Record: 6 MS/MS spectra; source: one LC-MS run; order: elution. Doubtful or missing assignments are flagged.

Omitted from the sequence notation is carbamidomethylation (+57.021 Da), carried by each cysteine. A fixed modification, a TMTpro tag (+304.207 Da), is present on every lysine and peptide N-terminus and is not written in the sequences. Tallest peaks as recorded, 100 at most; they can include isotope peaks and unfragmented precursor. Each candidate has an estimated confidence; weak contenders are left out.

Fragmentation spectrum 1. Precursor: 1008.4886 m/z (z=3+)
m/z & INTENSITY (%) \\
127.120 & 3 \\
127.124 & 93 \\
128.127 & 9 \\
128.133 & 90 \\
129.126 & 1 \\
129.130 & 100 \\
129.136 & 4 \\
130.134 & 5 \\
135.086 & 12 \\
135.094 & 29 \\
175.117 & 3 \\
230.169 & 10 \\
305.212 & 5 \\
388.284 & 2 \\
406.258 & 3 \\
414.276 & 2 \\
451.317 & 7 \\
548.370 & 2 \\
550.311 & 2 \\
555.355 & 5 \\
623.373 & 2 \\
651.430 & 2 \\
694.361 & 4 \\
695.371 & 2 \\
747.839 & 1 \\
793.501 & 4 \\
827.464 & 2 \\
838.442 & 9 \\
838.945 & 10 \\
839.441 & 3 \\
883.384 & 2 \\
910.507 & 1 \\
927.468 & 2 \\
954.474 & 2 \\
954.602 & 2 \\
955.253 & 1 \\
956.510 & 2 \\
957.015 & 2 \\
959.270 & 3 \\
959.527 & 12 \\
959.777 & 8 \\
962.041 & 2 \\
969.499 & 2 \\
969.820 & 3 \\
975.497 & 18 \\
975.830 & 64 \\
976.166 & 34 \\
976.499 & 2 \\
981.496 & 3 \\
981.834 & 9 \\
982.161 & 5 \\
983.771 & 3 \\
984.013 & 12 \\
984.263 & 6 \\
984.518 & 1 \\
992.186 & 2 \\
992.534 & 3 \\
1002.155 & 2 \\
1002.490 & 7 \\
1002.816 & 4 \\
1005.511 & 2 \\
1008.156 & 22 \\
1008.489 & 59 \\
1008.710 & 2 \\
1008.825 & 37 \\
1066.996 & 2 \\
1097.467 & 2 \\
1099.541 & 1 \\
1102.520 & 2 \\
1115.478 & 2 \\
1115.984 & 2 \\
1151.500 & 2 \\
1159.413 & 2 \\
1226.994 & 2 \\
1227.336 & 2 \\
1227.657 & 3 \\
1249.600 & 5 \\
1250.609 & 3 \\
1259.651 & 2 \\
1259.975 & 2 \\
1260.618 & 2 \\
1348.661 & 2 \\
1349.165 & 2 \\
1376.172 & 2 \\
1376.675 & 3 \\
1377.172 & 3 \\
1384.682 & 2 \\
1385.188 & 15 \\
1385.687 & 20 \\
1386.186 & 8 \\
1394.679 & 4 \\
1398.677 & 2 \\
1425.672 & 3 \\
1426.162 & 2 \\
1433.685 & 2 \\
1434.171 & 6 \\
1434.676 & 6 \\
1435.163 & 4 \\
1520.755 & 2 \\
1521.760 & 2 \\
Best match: TGSGSPFAGNS[+79.9663]PAREGEQDAASLK picked at isotope +1 0.85; else something else 0.15
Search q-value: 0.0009
Protein: Zinc finger CCCH domain-containing protein 4 (ZC3H4, Q9UPT8)
Taxon: Homo sapiens
Peaks accounted for:
  127.120 tag reporter
  127.124 tag reporter
  128.127 tag reporter
  128.133 tag reporter
  129.126 tag reporter
  129.130 tag reporter
  129.136 tag reporter
  130.134 tag reporter
  305.212 cleaved tag
  406.258 b1
  451.317 y1
  550.311 b3
  651.430 y3
  694.361 b5
  695.371 b5 isotope
  793.501 y5
  838.442 y13++
  838.945 y13++ isotope
  839.441 y13++ 2nd isotope
  975.497 prec-H3PO4+++
  975.830 prec-H3PO4+++ isotope
  976.166 prec-H3PO4+++ 2nd isotope
  976.499 prec-H3PO4+++ 3rd isotope
  1002.155 prec-H2O+++
  1002.490 prec-H2O+++ isotope
  1002.816 prec-H2O+++ 2nd isotope
  1008.156 prec+++
  1008.489 prec+++ isotope
  1008.825 prec+++ 2nd isotope
  1115.478 b19++
  1115.984 b19++ isotope
  1249.600 b11-H3PO4
  1250.609 b11-H3PO4 isotope

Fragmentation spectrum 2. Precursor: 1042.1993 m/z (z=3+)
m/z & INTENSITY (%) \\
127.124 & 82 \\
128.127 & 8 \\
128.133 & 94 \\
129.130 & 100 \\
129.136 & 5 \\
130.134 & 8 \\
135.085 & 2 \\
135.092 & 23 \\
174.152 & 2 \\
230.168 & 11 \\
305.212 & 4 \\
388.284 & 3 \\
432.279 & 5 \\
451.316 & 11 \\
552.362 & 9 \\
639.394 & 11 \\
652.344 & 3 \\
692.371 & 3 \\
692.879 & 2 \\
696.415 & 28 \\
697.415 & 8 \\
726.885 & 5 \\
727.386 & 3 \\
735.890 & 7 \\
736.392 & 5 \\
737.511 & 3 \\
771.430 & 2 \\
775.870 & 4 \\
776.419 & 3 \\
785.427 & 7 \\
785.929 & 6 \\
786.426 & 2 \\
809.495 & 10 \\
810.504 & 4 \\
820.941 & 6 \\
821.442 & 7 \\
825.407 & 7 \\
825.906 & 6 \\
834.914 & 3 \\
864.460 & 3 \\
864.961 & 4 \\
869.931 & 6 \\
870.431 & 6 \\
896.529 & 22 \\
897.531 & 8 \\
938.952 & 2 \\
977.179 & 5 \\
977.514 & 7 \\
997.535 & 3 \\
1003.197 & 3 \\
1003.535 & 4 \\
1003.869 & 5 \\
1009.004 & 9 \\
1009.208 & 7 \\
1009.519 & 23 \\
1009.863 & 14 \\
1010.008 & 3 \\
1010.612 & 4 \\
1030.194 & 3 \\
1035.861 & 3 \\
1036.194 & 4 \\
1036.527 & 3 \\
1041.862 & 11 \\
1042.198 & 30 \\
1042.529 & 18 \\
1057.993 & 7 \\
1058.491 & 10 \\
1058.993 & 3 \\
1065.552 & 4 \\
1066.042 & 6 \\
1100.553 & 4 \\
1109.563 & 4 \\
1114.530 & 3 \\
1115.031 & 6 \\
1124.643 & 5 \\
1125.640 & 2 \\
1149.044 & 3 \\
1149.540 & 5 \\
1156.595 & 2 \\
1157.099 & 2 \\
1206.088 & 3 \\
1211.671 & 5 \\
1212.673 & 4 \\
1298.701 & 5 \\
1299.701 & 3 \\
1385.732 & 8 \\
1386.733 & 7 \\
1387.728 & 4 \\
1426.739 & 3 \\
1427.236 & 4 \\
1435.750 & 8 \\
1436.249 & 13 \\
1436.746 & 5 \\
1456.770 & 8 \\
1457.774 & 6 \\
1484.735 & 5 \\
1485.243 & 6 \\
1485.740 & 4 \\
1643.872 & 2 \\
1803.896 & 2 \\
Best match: KGS[+79.9663]SSSVCSVASSSDISLGSTK picked at isotope +1 0.80; else KGSSSS[+79.9663]VCSVASSSDISLGSTK picked at isotope +1 0.05; else KGSSS[+79.9663]SVCSVASSSDISLGSTK picked at isotope +1 0.05
Peaks accounted for for the first candidate:
  127.124 tag reporter
  128.127 tag reporter
  128.133 tag reporter
  129.130 tag reporter
  129.136 tag reporter
  130.134 tag reporter
  305.212 cleaved tag
  432.279 b3-H3PO4++
  451.316 y1
  552.362 y2
  639.394 y3
  652.344 b7-H2O++
  692.371 b8-H3PO4++
  692.879 b8-H3PO4++ isotope
  696.415 y4
  697.415 y4 isotope
  735.890 b9-H3PO4++
  736.392 b9-H3PO4++ isotope
  737.511 b1
  775.870 b9-H2O++
  785.427 b10-H3PO4++
  785.929 b10-H3PO4++ isotope
  786.426 b10-H3PO4++ 2nd isotope
  809.495 y5
  810.504 y5 isotope
  820.941 b11-H3PO4++
  821.442 b11-H3PO4++ isotope
  825.407 b10-H2O++
  825.906 b10-H2O++ isotope
  864.460 b12-H3PO4++
  864.961 b12-H3PO4++ isotope
  869.931 b11++
  870.431 b11++ isotope
  896.529 y6
  897.531 y6 isotope
  1009.004 b15-H3PO4++
  1009.208 prec-H3PO4+++
  1035.861 prec-H2O+++
  1036.194 prec-H2O+++ isotope
  1036.527 prec-H2O+++ 2nd isotope
  1041.862 prec+++
  1042.198 prec+++ isotope
  1042.529 prec+++ 2nd isotope
  1057.993 b15++
  1058.491 b15++ isotope
  1058.993 b15++ 2nd isotope
  1065.552 b16-H3PO4++
  1114.530 b16++
  1115.031 b16++ isotope
  1124.643 y8
  1125.640 y8 isotope
  1149.044 b17-H2O++
  1149.540 b17-NH3++
  1211.671 y9
  1212.673 y9 isotope
  1298.701 y10
  1299.701 y10 isotope
  1385.732 y11
  1386.733 y11 isotope
  1387.728 y11 2nd isotope
  1456.770 y12
  1457.774 y12 isotope

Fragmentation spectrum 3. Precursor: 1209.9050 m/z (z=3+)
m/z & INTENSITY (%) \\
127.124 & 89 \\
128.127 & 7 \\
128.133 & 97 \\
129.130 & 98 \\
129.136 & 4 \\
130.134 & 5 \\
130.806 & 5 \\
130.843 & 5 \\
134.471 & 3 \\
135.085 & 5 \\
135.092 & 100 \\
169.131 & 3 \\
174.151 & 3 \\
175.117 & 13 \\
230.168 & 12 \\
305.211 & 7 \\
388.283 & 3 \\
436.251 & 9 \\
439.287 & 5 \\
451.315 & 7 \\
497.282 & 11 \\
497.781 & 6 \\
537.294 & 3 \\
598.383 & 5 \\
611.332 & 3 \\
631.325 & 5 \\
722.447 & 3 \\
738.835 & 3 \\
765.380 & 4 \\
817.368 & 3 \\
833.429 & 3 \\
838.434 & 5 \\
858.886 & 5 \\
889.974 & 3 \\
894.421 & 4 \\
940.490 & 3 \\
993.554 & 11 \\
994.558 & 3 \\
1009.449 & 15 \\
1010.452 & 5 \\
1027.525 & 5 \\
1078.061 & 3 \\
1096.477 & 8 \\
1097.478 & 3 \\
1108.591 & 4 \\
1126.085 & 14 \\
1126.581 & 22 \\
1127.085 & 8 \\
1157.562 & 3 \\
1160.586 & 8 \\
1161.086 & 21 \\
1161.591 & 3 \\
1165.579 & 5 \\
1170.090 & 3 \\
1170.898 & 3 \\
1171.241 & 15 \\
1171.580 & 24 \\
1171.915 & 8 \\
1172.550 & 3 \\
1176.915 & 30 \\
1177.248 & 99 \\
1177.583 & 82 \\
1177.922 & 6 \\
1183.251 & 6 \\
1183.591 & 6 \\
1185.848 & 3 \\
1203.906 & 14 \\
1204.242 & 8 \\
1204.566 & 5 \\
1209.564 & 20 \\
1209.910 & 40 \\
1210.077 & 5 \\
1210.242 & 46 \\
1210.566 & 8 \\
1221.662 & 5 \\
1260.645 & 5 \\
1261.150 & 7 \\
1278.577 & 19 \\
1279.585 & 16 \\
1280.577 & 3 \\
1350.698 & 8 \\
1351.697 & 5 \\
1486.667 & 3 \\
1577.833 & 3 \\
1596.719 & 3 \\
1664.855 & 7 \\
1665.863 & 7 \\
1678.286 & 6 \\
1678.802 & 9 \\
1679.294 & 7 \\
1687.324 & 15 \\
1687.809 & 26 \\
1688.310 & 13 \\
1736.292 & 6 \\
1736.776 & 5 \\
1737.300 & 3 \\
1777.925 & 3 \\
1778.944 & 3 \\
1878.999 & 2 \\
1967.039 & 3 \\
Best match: MTNNEDSLS[+79.9663]PTSSTLSNLELDAAEKDR picked at isotope +1 0.98
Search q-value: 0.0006
Protein: Myocardin-related transcription factor B (MRTFB, Q9ULH7)
Taxon: Homo sapiens
Peaks accounted for:
  127.124 tag reporter
  128.127 tag reporter
  128.133 tag reporter
  129.130 tag reporter
  129.136 tag reporter
  130.134 tag reporter
  175.117 y1
  305.211 cleaved tag
  436.251 b1
  497.282 y6++
  497.781 y6++ isotope
  537.294 b2
  611.332 y8++
  722.447 y3
  765.380 b4
  894.421 b5
  993.554 y6
  994.558 y6 isotope
  1009.449 b6
  1010.452 b6 isotope
  1096.477 b7
  1097.478 b7 isotope
  1108.591 y7
  1126.085 y18++
  1126.581 y18++ isotope
  1127.085 y18++ 2nd isotope
  1160.586 y19-H3PO4++
  1161.086 y19-H3PO4++ isotope
  1161.591 y19-H3PO4++ 2nd isotope
  1176.915 prec-H3PO4+++
  1177.248 prec-H3PO4+++ isotope
  1177.583 prec-H3PO4+++ 2nd isotope
  1177.922 prec-H3PO4+++ 3rd isotope
  1203.906 prec-NH3+++
  1204.242 prec-NH3+++ isotope
  1204.566 prec-NH3+++ 2nd isotope
  1209.564 prec+++
  1221.662 y8
  1260.645 y21-H3PO4++
  1261.150 y21-H3PO4++ isotope
  1278.577 b9-H3PO4
  1279.585 b9-H3PO4 isotope
  1350.698 y9
  1351.697 y9 isotope
  1577.833 y11
  1664.855 y12
  1665.863 y12 isotope
  1777.925 y13
  1878.999 y14

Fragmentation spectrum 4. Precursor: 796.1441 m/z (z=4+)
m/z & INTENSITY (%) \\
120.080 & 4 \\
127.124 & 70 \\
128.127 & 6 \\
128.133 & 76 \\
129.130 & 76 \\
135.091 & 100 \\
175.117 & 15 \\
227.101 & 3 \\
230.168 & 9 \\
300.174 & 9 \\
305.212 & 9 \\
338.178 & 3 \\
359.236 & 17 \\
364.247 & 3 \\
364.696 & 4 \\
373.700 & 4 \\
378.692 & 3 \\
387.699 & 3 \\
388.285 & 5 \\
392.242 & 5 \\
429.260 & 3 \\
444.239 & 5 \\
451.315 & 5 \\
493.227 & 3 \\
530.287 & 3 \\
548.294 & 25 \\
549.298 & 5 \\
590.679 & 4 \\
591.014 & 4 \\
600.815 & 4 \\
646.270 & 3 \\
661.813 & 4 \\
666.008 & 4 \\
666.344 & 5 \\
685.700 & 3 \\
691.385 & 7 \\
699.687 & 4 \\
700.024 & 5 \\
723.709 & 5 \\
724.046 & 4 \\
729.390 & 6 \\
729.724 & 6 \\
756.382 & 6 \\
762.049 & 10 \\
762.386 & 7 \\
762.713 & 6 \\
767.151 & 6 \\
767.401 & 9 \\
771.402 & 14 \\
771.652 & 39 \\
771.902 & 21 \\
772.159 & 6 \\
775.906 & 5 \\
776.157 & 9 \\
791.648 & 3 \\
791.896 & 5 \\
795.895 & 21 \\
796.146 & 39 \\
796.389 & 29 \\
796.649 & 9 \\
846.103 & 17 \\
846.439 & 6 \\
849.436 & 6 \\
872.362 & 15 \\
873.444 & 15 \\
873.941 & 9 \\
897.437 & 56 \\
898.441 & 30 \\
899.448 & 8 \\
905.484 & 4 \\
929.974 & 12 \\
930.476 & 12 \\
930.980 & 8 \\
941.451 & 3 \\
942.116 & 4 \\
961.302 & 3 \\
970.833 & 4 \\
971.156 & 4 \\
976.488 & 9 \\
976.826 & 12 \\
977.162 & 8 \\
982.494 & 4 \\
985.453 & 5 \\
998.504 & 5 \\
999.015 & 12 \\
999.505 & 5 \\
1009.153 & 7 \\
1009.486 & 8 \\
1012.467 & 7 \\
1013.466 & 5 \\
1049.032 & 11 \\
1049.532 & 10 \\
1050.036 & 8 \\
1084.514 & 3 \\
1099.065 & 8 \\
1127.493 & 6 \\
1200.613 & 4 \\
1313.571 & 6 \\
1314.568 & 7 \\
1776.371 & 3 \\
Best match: SSS[+79.9663]PELVTHLKWDDPYYDIAR picked at isotope +1 0.65; else SS[+79.9663]SPELVTHLKWDDPYYDIAR picked at isotope +1 0.30
Protein: Rho GTPase-activating protein 1 (ARHGAP1, Q07960)
Taxon: Homo sapiens
Peaks accounted for for the first candidate:
  127.124 tag reporter
  128.127 tag reporter
  128.133 tag reporter
  129.130 tag reporter
  175.117 y1
  227.101 int(PE)
  305.212 cleaved tag
  338.178 int(VTH)
  359.236 y3
  364.247 a1
  392.242 b1
  548.294 b3-H3PO4
  549.298 b3-H3PO4 isotope
  646.270 b3
  661.813 b9++
  666.008 y13+++
  666.344 y13+++ isotope
  699.687 y14+++
  700.024 y14+++ isotope
  723.709 b13+++
  724.046 b13+++ isotope
  762.049 b14+++
  762.386 b14+++ isotope
  762.713 b14+++ 2nd isotope
  771.402 prec-H3PO4++++
  771.652 prec-H3PO4++++ isotope
  771.902 prec-H3PO4++++ 2nd isotope
  772.159 prec-H3PO4++++ 3rd isotope
  791.648 prec-NH3++++
  791.896 prec-NH3++++ isotope
  795.895 prec++++
  796.146 prec++++ isotope
  849.436 int(KWDD)
  872.362 b5
  873.444 y11++
  873.941 y11++ isotope
  897.437 y7
  898.441 y7 isotope
  899.448 y7 2nd isotope
  929.974 y12++
  930.476 y12++ isotope
  930.980 y12++ 2nd isotope
  941.451 b18+++
  985.453 b6
  998.504 y13++
  1012.467 y8
  1013.466 y8 isotope
  1049.032 y14++
  1049.532 y14++ isotope
  1050.036 y14++ 2nd isotope
  1084.514 b7
  1127.493 y9
  1313.571 y10
  1314.568 y10 isotope

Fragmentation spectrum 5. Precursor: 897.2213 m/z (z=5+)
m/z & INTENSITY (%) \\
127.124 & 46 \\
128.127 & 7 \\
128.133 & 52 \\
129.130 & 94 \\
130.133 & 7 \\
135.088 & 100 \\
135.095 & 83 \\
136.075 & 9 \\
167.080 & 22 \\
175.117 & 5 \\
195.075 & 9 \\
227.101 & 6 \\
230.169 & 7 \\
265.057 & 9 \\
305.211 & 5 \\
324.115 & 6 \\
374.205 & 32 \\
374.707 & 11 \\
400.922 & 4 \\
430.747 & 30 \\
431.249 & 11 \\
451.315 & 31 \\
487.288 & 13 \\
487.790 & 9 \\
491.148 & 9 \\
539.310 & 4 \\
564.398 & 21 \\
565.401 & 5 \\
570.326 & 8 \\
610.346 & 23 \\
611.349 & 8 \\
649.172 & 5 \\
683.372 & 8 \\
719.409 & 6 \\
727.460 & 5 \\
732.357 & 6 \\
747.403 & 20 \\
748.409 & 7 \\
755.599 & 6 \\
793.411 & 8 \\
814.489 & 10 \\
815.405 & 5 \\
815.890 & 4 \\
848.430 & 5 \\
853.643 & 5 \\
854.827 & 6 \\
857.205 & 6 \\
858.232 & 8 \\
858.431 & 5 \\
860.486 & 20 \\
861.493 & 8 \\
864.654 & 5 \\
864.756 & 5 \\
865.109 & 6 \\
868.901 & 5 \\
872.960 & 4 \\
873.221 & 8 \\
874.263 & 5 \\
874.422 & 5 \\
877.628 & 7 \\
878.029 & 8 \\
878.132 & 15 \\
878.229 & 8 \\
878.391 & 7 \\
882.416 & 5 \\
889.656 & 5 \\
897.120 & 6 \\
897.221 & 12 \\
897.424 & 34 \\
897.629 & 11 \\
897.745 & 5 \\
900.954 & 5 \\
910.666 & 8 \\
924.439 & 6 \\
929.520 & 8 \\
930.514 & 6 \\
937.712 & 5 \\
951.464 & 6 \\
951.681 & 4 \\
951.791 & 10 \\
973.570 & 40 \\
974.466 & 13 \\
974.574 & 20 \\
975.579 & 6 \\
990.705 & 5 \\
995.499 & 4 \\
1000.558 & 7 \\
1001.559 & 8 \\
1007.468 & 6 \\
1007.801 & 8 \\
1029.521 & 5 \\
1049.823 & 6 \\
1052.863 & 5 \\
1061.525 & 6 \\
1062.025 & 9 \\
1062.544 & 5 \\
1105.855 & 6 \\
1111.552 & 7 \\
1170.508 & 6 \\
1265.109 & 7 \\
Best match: SFAHLLPS[+79.9663]PEPS[+79.9663]PEGSYVGQHSQGLGGHYADSYLK picked at isotope +1 0.40; else SFAHLLPS[+79.9663]PEPS[+79.9663]PEGSYVGQHSQ[+0.9840]GLGGHYADSYLK 0.40; else SFAHLLPS[+79.9663]PEPS[+79.9663]PEGSYVGQ[+0.9840]HSQGLGGHYADSYLK 0.15
Peaks accounted for for the first candidate:
  127.124 tag reporter
  128.127 tag reporter
  128.133 tag reporter
  129.130 tag reporter
  130.133 tag reporter
  136.075 imm Y
  227.101 int(PE)
  265.057 int(PS[+79.9663])
  305.211 cleaved tag
  374.205 b4++
  374.707 b4++ isotope
  430.747 b5++
  431.249 b5++ isotope
  451.315 y1
  487.288 b6++
  487.790 b6++ isotope
  491.148 int(PS[+79.9663]PE)
  539.310 b2
  564.398 y2
  565.401 y2 isotope
  570.326 b8-H3PO4++
  610.346 b3
  611.349 b3 isotope
  683.372 b10-H3PO4++
  719.409 a4
  727.460 y3
  732.357 b10++
  747.403 b4
  748.409 b4 isotope
  814.489 y4
  848.430 y13-NH3++
  860.486 b5
  861.493 b5 isotope
  929.520 y5
  973.570 b6
  974.574 b6 isotope
  975.579 b6 2nd isotope
  1000.558 y6
  1001.559 y6 isotope
  1061.525 y17++
  1062.025 y17++ isotope

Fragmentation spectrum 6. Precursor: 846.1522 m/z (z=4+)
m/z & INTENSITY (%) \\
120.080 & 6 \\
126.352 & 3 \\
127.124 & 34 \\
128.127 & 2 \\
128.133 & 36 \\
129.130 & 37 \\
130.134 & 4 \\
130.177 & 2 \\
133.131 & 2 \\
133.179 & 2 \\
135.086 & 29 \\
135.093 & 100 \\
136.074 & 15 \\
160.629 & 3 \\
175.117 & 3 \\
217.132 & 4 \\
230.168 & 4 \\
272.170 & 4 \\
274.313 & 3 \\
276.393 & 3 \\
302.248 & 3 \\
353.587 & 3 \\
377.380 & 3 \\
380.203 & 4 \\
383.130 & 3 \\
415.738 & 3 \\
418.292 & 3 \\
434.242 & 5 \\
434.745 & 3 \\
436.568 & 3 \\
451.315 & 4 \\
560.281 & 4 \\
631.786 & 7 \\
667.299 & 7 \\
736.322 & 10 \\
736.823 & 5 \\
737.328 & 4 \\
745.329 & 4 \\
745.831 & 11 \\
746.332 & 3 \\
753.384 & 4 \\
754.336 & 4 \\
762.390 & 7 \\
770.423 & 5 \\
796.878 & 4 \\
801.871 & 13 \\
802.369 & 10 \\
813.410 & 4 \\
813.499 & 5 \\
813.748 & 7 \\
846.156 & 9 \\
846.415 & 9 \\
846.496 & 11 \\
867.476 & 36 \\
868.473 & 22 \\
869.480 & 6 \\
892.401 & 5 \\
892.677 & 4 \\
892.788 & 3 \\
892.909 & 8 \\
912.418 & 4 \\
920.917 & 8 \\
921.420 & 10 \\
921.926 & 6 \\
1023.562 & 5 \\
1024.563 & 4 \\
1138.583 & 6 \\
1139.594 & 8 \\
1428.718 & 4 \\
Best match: RNDS[+79.9663]IYEASSLYGISAMDGVPFTLHPR picked at isotope +1 0.65; else RNDSIY[+79.9663]EASSLYGISAMDGVPFTLHPR picked at isotope +1 0.25
Protein: Multivesicular body subunit 12A (MVB12A, Q96EY5)
Taxon: Homo sapiens
Peaks accounted for for the first candidate:
  120.080 imm F
  127.124 tag reporter
  128.127 tag reporter
  128.133 tag reporter
  129.130 tag reporter
  130.134 tag reporter
  136.074 imm Y
  175.117 y1
  272.170 y2
  380.203 y10+++
  434.242 y7++
  434.745 y7++ isotope
  631.786 b7++
  667.299 b8++
  745.329 b10-H2O++
  745.831 b10-NH3++
  746.332 b10-NH3++ isotope
  754.336 b10++
  762.390 y14-NH3++
  770.423 y6
  801.871 b11-H2O++
  802.369 b11-H2O++ isotope
  867.476 y7
  868.473 y7 isotope
  869.480 y7 2nd isotope
  892.401 b12++
  892.909 b12++ isotope
  920.917 b13++
  921.420 b13++ isotope
  921.926 b13++ 2nd isotope
  1023.562 y9
  1024.563 y9 isotope
  1138.583 y10
  1139.594 y10 isotope

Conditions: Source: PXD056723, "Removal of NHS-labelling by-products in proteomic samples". Organisms in this study: Homo sapiens and Bos taurus. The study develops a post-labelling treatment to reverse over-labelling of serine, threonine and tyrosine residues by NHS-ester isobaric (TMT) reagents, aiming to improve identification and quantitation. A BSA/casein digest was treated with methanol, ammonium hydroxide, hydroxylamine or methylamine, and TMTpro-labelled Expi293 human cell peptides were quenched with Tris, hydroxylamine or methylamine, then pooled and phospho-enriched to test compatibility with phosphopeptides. Experimental condition: strain: Expi293; material: cell line tryptic peptides; treatment: pooled quench conditions; extract: phosphopeptide enriched (Zr IMAC); pooled channels: Tris, hydroxylamine, methylamine quench. Proteolytic enzyme: trypsin. Measured on Orbitrap Ascend (HCD).